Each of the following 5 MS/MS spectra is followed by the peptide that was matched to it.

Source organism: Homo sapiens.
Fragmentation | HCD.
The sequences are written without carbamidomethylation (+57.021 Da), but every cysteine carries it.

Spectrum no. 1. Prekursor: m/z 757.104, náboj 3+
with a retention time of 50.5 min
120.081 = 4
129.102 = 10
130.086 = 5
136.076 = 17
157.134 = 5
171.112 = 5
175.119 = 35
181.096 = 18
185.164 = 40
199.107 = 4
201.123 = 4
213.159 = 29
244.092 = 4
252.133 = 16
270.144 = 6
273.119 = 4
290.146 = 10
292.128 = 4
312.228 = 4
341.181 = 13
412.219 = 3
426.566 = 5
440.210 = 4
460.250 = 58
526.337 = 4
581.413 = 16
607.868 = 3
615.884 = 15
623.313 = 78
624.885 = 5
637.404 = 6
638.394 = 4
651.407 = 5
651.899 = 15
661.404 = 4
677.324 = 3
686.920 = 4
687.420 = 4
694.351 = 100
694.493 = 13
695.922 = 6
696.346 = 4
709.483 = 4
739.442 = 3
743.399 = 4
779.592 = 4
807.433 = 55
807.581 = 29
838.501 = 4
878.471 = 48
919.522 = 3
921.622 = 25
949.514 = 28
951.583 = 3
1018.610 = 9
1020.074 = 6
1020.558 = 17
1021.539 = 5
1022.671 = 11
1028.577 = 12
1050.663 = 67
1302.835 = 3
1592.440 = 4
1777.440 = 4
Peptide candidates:
1. GLKVLPIINEATAAAIAYGLDR - 0.90
Chemical formula: C103H173N27O30 | Calculated monoisotopic mass: 2268.2842 Da | From protein: Putative heat shock 70 kDa protein 7 (HSPA7, P48741) | Organism: Homo sapiens | Precursor neutral mass: 2268.290 Da
Peak assignments:
* 136.08 = imm. Y
* 171.11 = b2
* 175.12 = y1
* 185.16 = int. VL-CO
* 213.16 = int. VL
* 244.09 = int. NE
* 273.12 = y2-NH3
* 290.15 = y2
* 292.13 = int. AYG
* 460.25 = y4
* 623.31 = y5
* 677.32 = y6-NH3
* 694.35 = y6
* 807.43 = y7
* 878.47 = y8
* 949.51 = y9

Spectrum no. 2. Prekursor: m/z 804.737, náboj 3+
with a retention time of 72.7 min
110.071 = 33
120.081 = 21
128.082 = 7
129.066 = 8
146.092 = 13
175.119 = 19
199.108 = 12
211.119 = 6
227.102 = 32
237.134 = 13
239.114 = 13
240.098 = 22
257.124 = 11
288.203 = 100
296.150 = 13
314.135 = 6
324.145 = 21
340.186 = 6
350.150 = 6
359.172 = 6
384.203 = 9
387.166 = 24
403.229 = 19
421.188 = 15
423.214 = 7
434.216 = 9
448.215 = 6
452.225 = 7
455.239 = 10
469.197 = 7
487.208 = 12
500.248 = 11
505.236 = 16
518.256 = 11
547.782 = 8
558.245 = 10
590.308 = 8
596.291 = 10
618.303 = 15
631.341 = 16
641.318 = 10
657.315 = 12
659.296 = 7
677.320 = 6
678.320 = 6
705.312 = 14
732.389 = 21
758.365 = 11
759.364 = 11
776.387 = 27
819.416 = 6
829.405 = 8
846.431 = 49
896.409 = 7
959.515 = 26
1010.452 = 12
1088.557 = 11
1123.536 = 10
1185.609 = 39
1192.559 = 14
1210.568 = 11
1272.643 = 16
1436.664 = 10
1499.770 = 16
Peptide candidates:
1. QQFLCVHGGLSPEINTLDDIR - 0.99
Chemical formula: C104H166N30O34S | Calculated monoisotopic mass: 2411.1903 Da | From protein: Protein phosphatase 3 catalytic subunit alpha (PPP3CA, Q08209) | Organism: Homo sapiens | Precursor neutral mass: 2411.189 Da
Peak assignments:
* 110.07 = imm. H
* 120.08 = imm. F
* 175.12 = y1
* 199.11 = int. PE-CO
* 227.10 = int. PE
* 237.13 = int. VH
* 239.11 = b2-H2O
* 240.10 = b2-NH3
* 257.12 = b2
* 288.20 = y2
* 314.14 = int. SPE
* 340.19 = int. PEI
* 387.17 = b3-NH3
* 403.23 = y3
* 421.19 = int. FLC
* 448.22 = b7-H2O²⁺
* 500.25 = b4-NH3
* 505.24 = b9-H2O²⁺
* 518.26 = y4
* 631.34 = y5
* 659.30 = b5-H2O
* 732.39 = y6
* 758.37 = b6-H2O
* 829.41 = y7-NH3
* 846.43 = y7
* 896.41 = b7-NH3
* 959.52 = y8
* 1010.45 = b9-NH3
* 1088.56 = y9
* 1123.54 = b10-NH3
* 1185.61 = y10
* 1210.57 = b11-NH3
* 1272.64 = y11
* 1436.66 = b13-NH3
* 1499.77 = y14

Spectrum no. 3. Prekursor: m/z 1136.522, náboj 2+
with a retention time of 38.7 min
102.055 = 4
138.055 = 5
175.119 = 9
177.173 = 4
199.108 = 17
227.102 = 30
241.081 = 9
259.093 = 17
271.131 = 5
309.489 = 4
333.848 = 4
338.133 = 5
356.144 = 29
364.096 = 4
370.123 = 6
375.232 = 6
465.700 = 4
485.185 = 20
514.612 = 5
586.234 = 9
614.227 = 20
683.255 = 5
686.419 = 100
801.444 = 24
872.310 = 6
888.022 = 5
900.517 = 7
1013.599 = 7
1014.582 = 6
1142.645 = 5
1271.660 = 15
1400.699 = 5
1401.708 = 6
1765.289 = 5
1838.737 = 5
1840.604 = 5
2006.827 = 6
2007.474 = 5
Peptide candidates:
1. PEEEEEEEEELVDPLTTVR - 0.99
Chemical formula: C95H150N22O42 | Calculated monoisotopic mass: 2271.0278 Da | Precursor neutral mass: 2271.029 Da
Peak assignments:
* 102.06 = imm. E
* 175.12 = y1
* 199.11 = a2
* 227.10 = b2
* 241.08 = int. EE-H2O
* 259.09 = int. EE
* 338.13 = b3-H2O
* 356.14 = b3
* 375.23 = y3
* 485.19 = b4
* 586.23 = a5
* 614.23 = b5
* 686.42 = y6
* 801.44 = y7
* 872.31 = b7
* 900.52 = y8
* 1013.60 = y9
* 1142.65 = y10
* 1271.66 = y11
* 1400.70 = y12
* 1401.71 = y12+i

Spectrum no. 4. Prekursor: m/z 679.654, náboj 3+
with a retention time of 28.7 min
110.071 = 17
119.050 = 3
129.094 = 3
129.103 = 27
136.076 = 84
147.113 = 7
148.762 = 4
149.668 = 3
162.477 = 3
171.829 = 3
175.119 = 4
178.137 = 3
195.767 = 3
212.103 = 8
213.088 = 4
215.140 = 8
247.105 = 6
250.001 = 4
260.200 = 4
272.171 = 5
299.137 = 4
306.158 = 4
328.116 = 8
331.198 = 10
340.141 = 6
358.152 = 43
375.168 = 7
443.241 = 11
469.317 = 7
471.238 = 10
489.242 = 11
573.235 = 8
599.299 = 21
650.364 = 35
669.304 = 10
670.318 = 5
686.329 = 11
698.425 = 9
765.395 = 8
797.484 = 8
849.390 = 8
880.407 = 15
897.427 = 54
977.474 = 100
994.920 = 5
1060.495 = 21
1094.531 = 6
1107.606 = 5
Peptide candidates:
1. YGHIQSPNYPDDYRPSK - 0.99
Chemical formula: C91H129N25O29 | Calculated monoisotopic mass: 2035.9388 Da | From protein: Bone morphogenetic protein 1 (BMP1, P13497) | Organism: Homo sapiens | Precursor neutral mass: 2035.940 Da
Peak assignments:
* 110.07 = imm. H
* 129.10 = y1-H2O
* 136.08 = imm. Y
* 147.11 = y1
* 212.10 = int. PN
* 213.09 = int. PD
* 299.14 = int. SPN
* 328.12 = int. PDD
* 331.20 = y3
* 340.14 = b3-H2O
* 358.15 = b3
* 375.17 = int. PNY
* 443.24 = a4
* 471.24 = b4
* 489.24 = y8²⁺
* 599.30 = b5
* 650.36 = y5
* 669.30 = b6-NH3
* 686.33 = b6
* 765.40 = y6
* 880.41 = y7
* 897.43 = b8
* 977.47 = y8
* 1060.50 = b9

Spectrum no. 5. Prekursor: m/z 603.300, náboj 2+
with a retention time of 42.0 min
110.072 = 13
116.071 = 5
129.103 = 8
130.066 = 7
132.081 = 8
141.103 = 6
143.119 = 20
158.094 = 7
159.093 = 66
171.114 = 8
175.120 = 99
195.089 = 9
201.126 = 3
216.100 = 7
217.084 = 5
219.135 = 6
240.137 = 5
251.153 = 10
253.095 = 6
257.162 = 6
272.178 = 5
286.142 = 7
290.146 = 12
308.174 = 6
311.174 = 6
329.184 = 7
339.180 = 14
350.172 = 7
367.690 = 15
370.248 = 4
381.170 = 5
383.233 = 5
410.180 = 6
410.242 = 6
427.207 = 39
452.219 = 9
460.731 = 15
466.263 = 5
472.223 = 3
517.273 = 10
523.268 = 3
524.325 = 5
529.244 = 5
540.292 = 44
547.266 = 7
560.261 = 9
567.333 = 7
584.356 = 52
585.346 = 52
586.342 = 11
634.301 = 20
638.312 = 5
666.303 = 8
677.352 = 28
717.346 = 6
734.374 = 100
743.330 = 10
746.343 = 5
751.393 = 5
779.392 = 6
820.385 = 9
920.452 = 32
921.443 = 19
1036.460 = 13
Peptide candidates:
1. GDLWGHLHDR - 0.99
Chemical formula: C53H76N18O15 | Calculated monoisotopic mass: 1204.5738 Da | From protein: Huntingtin-interacting protein 1-related protein (HIP1R, O75146) | Organism: Homo sapiens | Precursor neutral mass: 1204.585 Da
Peak assignments:
* 110.07 = imm. H
* 158.09 = y1-NH3
* 159.09 = imm. W
* 175.12 = y1
* 195.09 = int. GH
* 251.15 = int. HL
* 253.10 = int. HD
* 286.14 = b3
* 290.15 = y2
* 308.17 = int. GHL
* 339.18 = y5²⁺
* 367.69 = y6²⁺
* 381.17 = int. WGH
* 410.18 = y3-NH3
* 427.21 = y3
* 452.22 = y7-NH3²⁺
* 460.73 = y7²⁺
* 472.22 = b4
* 517.27 = y8²⁺
* 523.27 = y4-NH3
* 529.24 = b5
* 540.29 = y4
* 638.31 = a6
* 666.30 = b6
* 677.35 = y5
* 717.35 = y6-NH3
* 734.37 = y6
* 751.39 = a7
* 779.39 = b7
* 920.45 = y7